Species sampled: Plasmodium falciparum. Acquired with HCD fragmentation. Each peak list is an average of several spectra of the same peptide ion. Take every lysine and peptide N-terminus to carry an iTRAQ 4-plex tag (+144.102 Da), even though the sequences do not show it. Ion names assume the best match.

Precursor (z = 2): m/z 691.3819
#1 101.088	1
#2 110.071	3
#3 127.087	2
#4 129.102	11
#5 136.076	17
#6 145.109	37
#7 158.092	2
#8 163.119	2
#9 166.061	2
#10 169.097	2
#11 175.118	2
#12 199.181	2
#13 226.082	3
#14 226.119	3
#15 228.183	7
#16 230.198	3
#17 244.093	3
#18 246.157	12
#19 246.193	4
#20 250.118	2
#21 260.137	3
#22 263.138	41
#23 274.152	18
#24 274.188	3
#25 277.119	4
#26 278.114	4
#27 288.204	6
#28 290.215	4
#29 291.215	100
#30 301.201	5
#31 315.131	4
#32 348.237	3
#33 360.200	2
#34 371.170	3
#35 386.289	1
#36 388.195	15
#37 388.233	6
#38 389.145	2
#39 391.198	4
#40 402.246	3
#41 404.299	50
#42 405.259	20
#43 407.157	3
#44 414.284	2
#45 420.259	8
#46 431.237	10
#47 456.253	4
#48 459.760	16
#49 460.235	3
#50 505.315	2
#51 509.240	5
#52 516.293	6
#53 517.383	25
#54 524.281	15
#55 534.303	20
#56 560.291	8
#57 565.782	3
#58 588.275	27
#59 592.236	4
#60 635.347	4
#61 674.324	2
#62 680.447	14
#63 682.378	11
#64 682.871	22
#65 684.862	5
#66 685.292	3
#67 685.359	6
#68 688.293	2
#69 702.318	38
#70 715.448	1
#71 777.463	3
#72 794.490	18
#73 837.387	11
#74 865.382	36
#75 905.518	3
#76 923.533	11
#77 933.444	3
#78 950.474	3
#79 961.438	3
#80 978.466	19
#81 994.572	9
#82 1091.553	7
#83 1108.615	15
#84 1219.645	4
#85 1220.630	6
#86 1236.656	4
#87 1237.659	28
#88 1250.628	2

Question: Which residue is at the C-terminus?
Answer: That is lysine (K).

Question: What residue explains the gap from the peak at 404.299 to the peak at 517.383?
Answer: The observed gap, 113.084, agrees with the residue mass of leucine or isoleucine (L/I), 113.084.

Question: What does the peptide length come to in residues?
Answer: Peptide length = 9 residues.

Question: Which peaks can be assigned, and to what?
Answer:
mz,ion
291.215,y1 +K
404.299,y2 +I
517.383,y3 +L
680.447,y4 +Y
794.490,y5 +N
923.533,y6 +E
994.572,y7 +A
1108.615,y8 +N
274.152,b1 +E
388.195,b2 +N
588.275,b4 +AE
702.318,b5 +N
865.382,b6 +Y
978.466,b7 +L
1091.553,b8 +I
274.188,y1-NH3
386.289,y2-H2O
777.463,y5-NH3
905.518,y6-H2O
371.170,b2-NH3
685.292,b5-NH3
961.438,b7-NH3
246.157,a1
360.200,a2
431.237,a3
674.324,a5
837.387,a6
950.474,a7
682.378,prec-H2O²⁺
682.871,prec-NH3²⁺
226.082,internal EN-H2O
244.093,internal EN
250.118,internal NY-CO
278.114,internal NY
315.131,internal NAE
389.145,internal ENY-H2O
391.198,internal NYL
407.157,internal ENY
136.076,Y immonium
145.109,cleaved tag

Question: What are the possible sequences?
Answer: ENAENYLIK 0.99

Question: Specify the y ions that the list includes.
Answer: y1, y2, y3, y4, y5, y6, y7 and y8.

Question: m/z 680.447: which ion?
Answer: m/z 680.447 is identified as y4, representing the last 4 residues (YLIK), charge 1+.